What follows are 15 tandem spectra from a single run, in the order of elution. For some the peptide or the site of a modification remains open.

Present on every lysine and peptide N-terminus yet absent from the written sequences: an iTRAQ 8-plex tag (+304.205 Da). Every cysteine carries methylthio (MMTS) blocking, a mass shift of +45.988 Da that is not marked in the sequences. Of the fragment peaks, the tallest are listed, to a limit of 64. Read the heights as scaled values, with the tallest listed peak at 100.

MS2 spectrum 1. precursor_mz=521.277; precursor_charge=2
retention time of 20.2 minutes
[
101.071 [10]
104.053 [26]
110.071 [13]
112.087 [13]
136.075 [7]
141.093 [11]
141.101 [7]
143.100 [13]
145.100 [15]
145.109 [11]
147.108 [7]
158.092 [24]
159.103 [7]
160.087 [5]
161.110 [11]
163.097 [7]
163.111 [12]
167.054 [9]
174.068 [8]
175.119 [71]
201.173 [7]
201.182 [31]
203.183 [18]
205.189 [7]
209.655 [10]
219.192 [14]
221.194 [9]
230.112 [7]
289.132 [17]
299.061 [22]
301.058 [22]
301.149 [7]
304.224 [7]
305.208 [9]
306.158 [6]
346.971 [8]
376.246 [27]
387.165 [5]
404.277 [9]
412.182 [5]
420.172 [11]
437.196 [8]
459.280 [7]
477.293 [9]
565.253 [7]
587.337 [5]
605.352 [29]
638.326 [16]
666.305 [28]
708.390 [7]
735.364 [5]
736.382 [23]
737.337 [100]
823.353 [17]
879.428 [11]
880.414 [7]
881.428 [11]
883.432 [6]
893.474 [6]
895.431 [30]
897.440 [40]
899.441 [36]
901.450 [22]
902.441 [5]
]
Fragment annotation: y1+ 175.119, y2+ 306.158, y3+ 437.196, y6+ 666.305, b1+ 376.246, b4+ 605.352, b5+ 736.382, y1-NH3+ 158.092, y2-NH3+ 289.132, y3-NH3+ 420.172, b4-H2O+ 587.337, int(AGT) 230.112, immonium M 104.053, immonium R-NH3 112.087
Possible identities:
* AAGTMMR (0.25)

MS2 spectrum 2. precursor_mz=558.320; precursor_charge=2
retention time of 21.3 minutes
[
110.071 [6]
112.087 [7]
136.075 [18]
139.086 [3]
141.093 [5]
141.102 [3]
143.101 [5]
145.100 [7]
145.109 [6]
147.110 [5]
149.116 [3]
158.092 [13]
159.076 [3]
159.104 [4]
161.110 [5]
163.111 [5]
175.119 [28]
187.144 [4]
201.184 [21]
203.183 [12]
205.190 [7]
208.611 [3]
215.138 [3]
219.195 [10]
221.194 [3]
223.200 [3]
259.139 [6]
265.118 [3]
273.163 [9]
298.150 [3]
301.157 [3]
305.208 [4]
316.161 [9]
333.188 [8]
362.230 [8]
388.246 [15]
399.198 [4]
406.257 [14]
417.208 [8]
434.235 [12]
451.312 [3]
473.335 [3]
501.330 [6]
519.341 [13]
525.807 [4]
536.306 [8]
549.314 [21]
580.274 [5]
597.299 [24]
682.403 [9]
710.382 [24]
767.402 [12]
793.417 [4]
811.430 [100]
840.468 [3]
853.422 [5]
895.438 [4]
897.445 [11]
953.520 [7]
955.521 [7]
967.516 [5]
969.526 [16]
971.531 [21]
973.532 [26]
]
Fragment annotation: y1+ 175.119, y5+ 597.299, y6+ 710.382, b1+ 406.257, b2+ 519.341, b5+ 840.468, y1-NH3+ 158.092, y2-NH3+ 259.139, y5-NH3+ 580.274, b2-H2O+ 501.330, precursor-H2O++ 549.314, immonium R-NH3 112.087
Possible identities:
* TLFSSTR (0.40)

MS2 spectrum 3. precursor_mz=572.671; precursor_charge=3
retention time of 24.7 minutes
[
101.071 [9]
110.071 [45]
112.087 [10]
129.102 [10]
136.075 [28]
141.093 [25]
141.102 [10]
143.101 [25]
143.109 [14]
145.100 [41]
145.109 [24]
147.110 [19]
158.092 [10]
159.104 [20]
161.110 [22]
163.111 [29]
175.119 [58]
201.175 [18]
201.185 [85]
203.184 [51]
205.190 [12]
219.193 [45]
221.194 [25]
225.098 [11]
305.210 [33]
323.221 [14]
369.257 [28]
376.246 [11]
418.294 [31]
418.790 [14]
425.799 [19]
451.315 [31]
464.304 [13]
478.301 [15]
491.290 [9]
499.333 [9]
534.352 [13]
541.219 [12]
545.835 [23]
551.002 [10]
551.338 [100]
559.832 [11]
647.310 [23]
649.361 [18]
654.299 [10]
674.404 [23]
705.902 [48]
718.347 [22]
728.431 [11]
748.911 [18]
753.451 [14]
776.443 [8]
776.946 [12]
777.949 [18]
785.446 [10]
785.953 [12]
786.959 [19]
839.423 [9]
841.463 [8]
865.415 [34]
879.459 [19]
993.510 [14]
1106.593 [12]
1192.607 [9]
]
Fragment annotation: y1+ 175.119, y6+ 647.310, y7+ 718.347, y8+ 865.415, y9++ 649.361, b1+ 418.294, b2++ 425.799, b3++ 499.333, y1-NH3+ 158.092, immonium Q 101.071, immonium R-NH3 112.087, whole tag 305.210
Possible identities:
* IKFAGSQAER as its M+1 isotope (0.25)
* QRVGPLYM(ox)K (0.05)
Another sequence also explains some of the peaks.

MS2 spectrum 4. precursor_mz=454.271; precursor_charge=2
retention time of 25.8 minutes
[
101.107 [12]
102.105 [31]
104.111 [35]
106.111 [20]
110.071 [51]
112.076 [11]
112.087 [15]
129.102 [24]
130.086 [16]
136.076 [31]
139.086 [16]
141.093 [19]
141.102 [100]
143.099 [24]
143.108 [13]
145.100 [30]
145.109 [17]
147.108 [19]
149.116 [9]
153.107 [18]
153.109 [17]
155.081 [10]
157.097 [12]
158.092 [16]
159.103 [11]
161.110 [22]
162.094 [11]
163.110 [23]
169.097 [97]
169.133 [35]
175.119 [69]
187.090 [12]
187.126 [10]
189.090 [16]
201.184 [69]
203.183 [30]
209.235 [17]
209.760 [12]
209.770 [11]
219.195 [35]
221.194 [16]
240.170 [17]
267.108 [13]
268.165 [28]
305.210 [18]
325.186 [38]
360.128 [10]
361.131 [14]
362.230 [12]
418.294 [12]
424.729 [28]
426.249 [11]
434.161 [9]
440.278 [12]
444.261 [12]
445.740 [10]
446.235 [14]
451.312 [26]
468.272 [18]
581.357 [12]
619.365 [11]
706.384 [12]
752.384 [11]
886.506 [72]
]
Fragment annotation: no assignments
Possible identities: unassigned

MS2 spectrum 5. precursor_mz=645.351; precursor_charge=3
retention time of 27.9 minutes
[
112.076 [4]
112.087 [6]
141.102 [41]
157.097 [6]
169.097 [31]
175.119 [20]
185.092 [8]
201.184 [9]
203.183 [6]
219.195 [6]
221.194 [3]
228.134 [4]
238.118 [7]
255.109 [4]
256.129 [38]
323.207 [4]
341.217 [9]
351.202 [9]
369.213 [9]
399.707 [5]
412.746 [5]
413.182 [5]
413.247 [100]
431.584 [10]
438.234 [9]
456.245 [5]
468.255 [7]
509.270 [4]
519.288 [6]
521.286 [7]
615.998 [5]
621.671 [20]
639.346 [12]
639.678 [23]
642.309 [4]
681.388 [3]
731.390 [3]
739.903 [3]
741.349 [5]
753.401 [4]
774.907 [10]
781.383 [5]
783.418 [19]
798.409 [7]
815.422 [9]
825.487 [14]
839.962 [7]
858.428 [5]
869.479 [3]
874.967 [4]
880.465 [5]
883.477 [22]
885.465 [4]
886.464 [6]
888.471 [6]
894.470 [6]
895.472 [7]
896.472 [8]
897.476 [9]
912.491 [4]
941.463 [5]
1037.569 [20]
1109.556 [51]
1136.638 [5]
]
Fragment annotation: no assignments
Possible identities: unidentified

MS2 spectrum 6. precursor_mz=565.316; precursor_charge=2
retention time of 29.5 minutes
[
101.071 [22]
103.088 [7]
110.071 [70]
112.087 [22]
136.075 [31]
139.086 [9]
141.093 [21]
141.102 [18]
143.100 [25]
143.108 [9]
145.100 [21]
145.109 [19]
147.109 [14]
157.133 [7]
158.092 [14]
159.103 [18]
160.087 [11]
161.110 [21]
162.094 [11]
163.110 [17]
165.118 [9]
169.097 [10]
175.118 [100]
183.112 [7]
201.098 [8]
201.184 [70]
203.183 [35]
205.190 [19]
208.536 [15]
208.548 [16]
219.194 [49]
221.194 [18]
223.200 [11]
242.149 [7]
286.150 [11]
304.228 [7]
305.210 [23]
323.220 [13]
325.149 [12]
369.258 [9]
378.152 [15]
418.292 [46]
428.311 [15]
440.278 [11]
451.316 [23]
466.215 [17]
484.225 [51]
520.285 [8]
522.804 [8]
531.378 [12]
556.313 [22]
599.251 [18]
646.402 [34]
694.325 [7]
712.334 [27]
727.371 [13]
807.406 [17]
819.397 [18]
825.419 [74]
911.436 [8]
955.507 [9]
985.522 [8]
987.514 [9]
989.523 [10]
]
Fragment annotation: no assignments
Possible identities: unassigned

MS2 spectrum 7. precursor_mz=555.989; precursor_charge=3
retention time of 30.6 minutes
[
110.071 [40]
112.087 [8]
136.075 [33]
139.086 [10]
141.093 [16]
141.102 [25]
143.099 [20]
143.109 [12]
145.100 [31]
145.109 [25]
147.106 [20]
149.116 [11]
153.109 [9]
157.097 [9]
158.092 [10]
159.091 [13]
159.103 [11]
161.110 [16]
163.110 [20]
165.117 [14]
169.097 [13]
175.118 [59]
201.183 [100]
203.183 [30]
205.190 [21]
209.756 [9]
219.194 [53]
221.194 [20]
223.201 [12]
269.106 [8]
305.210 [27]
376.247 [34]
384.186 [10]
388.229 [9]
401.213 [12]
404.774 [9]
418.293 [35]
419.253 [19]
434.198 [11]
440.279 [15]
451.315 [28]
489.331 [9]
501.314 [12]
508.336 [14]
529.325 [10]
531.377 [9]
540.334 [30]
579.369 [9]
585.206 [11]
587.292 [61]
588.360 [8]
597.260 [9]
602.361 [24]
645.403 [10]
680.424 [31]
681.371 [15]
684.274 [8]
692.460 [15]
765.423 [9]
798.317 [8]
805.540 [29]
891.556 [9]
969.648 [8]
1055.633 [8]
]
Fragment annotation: y1+ 175.118, y3+ 401.213, y4+ 587.292, b1+ 419.253, b4++ 540.334, y1-NH3+ 158.092, y3-NH3+ 384.186, immonium R-NH3 112.087, immonium W 159.091, whole tag 305.210
Possible identities:
* NIKDWPER (0.70)

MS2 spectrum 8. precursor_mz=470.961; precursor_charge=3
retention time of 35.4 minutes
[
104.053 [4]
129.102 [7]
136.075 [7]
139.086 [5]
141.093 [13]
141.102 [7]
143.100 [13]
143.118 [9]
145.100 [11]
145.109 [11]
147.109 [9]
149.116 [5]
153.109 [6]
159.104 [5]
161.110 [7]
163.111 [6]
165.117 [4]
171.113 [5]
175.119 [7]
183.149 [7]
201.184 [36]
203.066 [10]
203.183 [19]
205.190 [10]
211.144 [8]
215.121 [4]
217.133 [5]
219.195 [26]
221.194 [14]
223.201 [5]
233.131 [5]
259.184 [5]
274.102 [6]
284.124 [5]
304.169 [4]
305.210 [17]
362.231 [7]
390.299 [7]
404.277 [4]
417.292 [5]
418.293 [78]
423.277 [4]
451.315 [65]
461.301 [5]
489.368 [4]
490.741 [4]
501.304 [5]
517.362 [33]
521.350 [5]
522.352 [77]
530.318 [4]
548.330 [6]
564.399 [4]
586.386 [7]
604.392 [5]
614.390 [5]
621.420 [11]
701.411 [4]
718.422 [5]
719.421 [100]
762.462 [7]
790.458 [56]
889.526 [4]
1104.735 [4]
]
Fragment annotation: y1+ 451.315, y2+ 522.352, y3+ 621.420, b1+ 418.293, b2+ 517.362, b3+ 604.392, b4+ 719.421, b5+ 790.458, b6+ 889.526, b3-H2O+ 586.386, b4-H2O+ 701.411, a1+ 390.299, a2+ 489.368, a5+ 762.462, int(AV-CO) 143.118, int(AV) 171.113, int(SD) 203.066, int(SDA) 274.102, whole tag 305.210
Possible identities:
* LVSDAVAK (0.95)

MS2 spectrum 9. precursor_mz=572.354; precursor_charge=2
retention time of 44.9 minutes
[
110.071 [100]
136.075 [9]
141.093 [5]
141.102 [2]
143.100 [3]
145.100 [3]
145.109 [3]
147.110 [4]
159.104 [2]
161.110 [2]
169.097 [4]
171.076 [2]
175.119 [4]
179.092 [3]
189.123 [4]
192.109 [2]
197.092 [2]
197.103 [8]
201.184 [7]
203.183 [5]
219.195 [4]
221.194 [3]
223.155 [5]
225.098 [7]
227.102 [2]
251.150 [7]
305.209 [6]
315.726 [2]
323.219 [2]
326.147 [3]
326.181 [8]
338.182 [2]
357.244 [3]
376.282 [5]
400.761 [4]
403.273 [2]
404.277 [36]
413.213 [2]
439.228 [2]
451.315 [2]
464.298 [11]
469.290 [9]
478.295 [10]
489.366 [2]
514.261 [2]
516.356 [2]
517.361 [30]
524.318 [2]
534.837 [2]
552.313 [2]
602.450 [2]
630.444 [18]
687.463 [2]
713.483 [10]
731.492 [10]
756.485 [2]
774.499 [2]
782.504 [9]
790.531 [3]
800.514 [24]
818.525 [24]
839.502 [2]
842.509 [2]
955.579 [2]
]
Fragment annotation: no assignments
Possible identities: no peptide assigned

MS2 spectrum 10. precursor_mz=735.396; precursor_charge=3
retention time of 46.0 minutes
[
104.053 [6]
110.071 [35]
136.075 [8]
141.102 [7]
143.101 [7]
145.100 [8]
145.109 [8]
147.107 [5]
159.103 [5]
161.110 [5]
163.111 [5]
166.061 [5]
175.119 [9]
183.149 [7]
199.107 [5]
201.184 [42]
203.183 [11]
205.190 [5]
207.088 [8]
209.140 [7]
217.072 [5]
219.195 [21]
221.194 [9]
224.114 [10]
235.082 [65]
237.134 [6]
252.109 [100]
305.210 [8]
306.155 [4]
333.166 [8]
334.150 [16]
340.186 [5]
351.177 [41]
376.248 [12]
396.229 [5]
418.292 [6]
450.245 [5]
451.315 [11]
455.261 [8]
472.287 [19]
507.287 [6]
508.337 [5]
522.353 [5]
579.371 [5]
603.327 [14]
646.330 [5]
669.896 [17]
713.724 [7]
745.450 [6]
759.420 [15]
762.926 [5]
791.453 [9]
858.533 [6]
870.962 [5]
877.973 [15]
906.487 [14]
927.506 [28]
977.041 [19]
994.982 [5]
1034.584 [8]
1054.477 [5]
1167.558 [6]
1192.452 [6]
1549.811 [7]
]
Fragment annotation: no assignments
Possible identities: none found

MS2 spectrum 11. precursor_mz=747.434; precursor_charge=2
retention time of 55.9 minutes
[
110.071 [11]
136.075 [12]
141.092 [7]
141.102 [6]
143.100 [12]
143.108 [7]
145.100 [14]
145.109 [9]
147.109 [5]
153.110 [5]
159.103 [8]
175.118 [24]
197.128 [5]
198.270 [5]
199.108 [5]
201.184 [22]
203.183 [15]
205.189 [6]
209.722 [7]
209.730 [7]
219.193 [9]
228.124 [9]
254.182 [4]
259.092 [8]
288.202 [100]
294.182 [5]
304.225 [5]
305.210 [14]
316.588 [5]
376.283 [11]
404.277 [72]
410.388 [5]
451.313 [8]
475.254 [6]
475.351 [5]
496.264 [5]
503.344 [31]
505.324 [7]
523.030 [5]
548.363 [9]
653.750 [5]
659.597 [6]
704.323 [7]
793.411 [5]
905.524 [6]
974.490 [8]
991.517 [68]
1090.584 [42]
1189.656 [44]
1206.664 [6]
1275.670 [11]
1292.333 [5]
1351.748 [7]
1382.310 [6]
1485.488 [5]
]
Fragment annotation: y1+ 175.118, y2+ 288.202, y6+ 793.411, y8+ 991.517, y8++ 496.264, y9+ 1090.584, b1+ 404.277, b2+ 503.344, b8+ 1206.664, y8-NH3+ 974.490, a1+ 376.283, a2+ 475.351, int(VP) 197.128, int(PT) 199.108, int(PTIY) 475.254, int(PTIYND) 704.323, immonium Y 136.075, whole tag 305.210
Possible identities:
* VVPTIYNDIR (0.55)

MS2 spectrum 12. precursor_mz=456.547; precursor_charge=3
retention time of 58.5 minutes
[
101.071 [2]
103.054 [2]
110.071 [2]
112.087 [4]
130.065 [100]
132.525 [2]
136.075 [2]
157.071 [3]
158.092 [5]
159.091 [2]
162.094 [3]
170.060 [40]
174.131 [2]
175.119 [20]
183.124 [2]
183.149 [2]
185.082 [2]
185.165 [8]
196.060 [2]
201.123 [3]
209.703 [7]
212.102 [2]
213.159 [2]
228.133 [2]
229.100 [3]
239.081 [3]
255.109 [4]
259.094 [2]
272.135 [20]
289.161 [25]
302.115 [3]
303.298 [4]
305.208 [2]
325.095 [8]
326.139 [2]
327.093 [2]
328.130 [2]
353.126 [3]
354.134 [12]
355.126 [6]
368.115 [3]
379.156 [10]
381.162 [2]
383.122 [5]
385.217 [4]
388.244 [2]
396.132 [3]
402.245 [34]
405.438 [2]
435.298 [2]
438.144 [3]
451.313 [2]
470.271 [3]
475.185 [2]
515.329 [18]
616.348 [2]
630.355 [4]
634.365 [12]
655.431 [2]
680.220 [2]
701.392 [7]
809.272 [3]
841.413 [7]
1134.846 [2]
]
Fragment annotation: no assignments
Possible identities: not identified

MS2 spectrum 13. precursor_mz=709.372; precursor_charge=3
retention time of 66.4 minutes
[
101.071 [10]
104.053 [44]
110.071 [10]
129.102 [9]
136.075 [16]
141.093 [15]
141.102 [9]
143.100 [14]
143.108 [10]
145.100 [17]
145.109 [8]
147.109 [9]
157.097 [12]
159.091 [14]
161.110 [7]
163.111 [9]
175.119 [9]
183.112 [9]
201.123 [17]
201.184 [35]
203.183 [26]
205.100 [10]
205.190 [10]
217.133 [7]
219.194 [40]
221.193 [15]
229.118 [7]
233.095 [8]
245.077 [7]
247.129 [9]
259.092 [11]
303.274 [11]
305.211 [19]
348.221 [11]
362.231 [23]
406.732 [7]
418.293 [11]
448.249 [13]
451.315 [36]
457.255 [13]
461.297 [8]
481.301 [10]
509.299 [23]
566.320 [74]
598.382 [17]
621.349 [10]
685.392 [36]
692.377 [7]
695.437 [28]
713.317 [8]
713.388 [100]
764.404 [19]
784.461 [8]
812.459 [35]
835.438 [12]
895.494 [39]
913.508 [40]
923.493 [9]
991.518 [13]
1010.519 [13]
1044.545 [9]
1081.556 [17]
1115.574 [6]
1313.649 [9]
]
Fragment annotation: no assignments
Possible identities: no peptide assigned

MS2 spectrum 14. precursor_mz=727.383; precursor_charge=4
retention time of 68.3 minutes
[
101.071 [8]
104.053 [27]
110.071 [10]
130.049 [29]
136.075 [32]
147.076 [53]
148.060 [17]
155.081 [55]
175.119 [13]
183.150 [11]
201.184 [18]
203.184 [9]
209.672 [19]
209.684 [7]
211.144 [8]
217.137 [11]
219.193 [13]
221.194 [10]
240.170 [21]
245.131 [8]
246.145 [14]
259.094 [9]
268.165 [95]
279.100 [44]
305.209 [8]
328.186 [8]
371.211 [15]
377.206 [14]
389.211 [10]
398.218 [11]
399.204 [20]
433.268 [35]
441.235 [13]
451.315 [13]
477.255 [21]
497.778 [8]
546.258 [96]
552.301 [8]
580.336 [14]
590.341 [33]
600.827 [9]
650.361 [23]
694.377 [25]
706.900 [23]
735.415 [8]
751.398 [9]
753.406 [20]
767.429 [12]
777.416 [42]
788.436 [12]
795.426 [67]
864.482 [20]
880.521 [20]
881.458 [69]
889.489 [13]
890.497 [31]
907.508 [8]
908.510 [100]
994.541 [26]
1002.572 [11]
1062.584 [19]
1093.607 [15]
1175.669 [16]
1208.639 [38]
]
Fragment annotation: no assignments
Possible identities: unknown

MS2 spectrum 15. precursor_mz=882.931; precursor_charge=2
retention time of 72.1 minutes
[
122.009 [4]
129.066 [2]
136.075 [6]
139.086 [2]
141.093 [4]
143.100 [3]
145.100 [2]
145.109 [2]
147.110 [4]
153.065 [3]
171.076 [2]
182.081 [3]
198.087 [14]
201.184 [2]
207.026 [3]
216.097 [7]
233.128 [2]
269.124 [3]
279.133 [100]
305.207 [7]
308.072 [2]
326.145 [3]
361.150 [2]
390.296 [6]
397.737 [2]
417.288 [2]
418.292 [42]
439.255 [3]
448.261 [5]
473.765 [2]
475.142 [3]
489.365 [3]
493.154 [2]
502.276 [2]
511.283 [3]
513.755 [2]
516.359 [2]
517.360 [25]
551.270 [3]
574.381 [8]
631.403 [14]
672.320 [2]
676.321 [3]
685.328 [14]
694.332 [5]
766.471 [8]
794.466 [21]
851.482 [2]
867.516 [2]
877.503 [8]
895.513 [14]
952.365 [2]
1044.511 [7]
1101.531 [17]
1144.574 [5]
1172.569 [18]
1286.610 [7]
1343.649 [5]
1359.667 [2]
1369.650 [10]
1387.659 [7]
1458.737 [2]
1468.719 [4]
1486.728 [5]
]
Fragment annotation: no assignments
Possible identities: not identified

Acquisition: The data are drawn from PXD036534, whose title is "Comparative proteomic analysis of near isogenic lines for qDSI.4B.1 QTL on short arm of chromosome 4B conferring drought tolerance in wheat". The sample derives from Triticum aestivum. Flag leaf protein extracted in SDS buffer, chloroform/methanol precipitated, trypsin digested, reduced/alkylated (TCEP/MMTS), iTRAQ 8-plex labelled and pooled; high-pH C18 fractionation into 12 fractions; nanoLC C18 on Q Exactive HF, data-dependent MS/MS. The sample: strain: near-isogenic line pair qDSI.4B.1-8; material: flag leaf; time: 7 days after anthesis; fraction: 8. For digestion, trypsin was used. The mass spectrometer was Q Exactive HF.